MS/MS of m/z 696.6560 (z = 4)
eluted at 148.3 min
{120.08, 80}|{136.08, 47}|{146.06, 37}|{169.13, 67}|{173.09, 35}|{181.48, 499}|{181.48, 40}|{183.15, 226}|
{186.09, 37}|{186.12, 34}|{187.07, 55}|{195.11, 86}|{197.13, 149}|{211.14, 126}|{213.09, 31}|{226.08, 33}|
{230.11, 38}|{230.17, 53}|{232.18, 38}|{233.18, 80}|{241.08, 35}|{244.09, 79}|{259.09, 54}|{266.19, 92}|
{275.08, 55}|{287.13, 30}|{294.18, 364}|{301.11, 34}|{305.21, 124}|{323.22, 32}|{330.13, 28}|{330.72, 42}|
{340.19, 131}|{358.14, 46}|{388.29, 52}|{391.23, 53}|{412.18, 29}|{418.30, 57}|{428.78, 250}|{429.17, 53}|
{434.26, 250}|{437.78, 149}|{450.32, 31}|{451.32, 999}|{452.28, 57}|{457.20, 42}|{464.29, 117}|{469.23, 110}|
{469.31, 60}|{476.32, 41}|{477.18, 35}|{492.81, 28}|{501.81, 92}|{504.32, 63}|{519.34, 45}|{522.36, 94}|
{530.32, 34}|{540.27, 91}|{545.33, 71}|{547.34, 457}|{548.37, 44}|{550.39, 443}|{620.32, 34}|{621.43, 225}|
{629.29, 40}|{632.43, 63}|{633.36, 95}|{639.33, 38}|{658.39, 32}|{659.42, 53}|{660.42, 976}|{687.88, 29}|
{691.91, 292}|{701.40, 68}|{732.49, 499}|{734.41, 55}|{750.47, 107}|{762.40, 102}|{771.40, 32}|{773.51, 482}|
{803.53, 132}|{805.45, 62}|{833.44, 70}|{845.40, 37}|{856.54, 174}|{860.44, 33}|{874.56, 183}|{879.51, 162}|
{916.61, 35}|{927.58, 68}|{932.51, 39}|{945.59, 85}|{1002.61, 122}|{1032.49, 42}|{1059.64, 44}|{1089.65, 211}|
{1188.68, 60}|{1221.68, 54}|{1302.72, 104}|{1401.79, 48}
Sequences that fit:
#1 [+304.2071]-ELIITAGGENVPPVPIEEAVK[+304.2071]	99%
Mods: a TMTpro tag on the N-terminus and a TMTpro tag on K21; Molecular formula: C114[13C]14H213N25[15N]4O38; Precursor mass error: -1.0 ppm; Explained intensity: 67%; Cleavages seen: 17 of 20
Peak identities: 169.13: int. VP-CO | 173.09: int. TA | 183.15: int. PI-CO | 186.09: int. AGG | 187.07: int. GE | 195.11: int. PP | 197.13: int. VP | 211.14: int. PI | 226.08: int. EN-H2O | 230.11: int. TAG | 241.08: int. EE-H2O | 244.09: int. EN | 259.09: int. EE | 287.13: int. TAGG | 294.18: int. VPP | 301.11: int. GEN | 305.21: intact tag | 330.13: int. EEA | 340.19: int. PIE | 358.14: int. GGEN | 391.23: int. PPVP | 434.26: b1 | 451.32: y1 | 469.23: int. PIEE | 504.32: int. PPVPI | 519.34: a2 | 540.27: int. PIEEA | 545.33: y7(2+) | 547.34: b2 | 550.39: y2 | 621.43: y3 | 632.43: a3 | 633.36: int. PPVPIE | 639.33: int. PIEEAV | 660.42: b3 | 691.91: y10(2+) | 750.47: y4 | 773.51: b4 | 856.54: b5-H2O | 874.56: b5 | 879.51: y5 | 927.58: b6-H2O | 945.59: b6 | 1002.61: b7 | 1059.64: b8 | 1089.65: y7 | 1188.68: b9 | 1302.72: b10 | 1401.79: b11

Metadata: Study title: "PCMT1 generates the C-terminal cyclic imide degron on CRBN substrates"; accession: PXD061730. Species listed for the study: Homo sapiens and Mus musculus. Sample details: run type: fraction series; material: hippocampus; tmt channels: wild type and Crbn knockout mice (4 each); fraction: 4. Proteolysis was carried out with trypsin. Which instrument and fragmentation? Orbitrap Eclipse and HCD.